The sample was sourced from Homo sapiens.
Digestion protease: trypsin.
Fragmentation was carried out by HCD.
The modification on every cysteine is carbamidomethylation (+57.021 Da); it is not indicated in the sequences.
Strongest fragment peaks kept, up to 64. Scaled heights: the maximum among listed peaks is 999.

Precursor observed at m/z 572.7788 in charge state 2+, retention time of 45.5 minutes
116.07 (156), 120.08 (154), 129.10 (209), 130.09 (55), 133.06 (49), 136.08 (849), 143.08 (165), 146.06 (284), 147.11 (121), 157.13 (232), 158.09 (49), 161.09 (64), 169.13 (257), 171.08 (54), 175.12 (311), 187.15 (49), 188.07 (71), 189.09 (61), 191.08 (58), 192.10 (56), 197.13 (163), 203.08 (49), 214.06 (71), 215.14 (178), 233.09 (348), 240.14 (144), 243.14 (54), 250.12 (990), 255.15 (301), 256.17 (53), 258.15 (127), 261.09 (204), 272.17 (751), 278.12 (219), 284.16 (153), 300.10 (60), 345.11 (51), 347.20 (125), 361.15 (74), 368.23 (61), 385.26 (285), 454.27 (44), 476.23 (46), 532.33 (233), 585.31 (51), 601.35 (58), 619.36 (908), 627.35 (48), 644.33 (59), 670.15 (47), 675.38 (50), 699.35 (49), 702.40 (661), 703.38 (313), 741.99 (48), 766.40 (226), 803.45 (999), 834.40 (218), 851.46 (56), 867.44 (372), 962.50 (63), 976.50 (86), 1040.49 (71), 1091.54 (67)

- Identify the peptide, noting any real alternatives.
  NYTM(+15.99)SFLPR
Match confidence: 99%

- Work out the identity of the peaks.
  175.12 → y1+
272.17 → y2+
385.26 → y3+
532.33 → y4+
619.36 → y5+
766.40 → y6+
867.44 → y7+
278.12 → b2+
158.09 → y1-NH3+
255.15 → y2-NH3+
368.23 → y3-NH3+
601.35 → y5-H2O+
702.40 → y6-CH4SO+
803.45 → y7-CH4SO+
261.09 → b2-NH3+
361.15 → b3-H2O+
250.12 → a2+
120.08 → Imm-F
136.08 → Imm-Y

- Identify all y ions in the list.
  y1, y2, y3, y4, y5, y6 and y7.

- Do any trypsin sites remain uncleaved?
  None were missed.

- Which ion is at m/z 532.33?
  The peak at m/z 532.33 comes from y4+, that is, the last 4 residues (FLPR), charge 1+.